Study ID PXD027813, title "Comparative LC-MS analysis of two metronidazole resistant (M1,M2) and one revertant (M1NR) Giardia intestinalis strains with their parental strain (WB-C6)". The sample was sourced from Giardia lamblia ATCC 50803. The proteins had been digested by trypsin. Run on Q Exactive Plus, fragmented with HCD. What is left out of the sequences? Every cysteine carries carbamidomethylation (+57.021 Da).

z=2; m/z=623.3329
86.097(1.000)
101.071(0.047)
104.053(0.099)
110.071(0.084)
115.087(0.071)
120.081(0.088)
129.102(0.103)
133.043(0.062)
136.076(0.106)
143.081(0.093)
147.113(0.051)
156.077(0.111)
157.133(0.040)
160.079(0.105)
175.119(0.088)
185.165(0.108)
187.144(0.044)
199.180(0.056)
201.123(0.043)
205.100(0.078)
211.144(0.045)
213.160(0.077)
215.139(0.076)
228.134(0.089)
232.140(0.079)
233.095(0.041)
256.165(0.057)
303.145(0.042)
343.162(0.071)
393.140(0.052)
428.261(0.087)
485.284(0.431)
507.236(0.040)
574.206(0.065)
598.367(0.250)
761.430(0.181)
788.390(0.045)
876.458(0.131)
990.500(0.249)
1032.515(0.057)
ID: AAINDYIGPVGR
Certainty: very strong, 99%
Theoretical neutral mass: 1244.6513 Da
Share of listed intensity explained: 65%
From protein: Uncharacterized protein (GL50803_0024537, A8BML6)
Observed mass: 1244.651 Da
Assignments: y1 (175.119); y2 (232.140); y4 (428.261); y5 (485.284); y6 (598.367); y7 (761.430); y8 (876.458); y9 (990.500); b2 (143.081); b3 (256.165); a2 (115.087); int(IN) (228.134); int(IND) (343.162); int(NDY) (393.140); imm(L/I) (86.097); imm(Y) (136.076)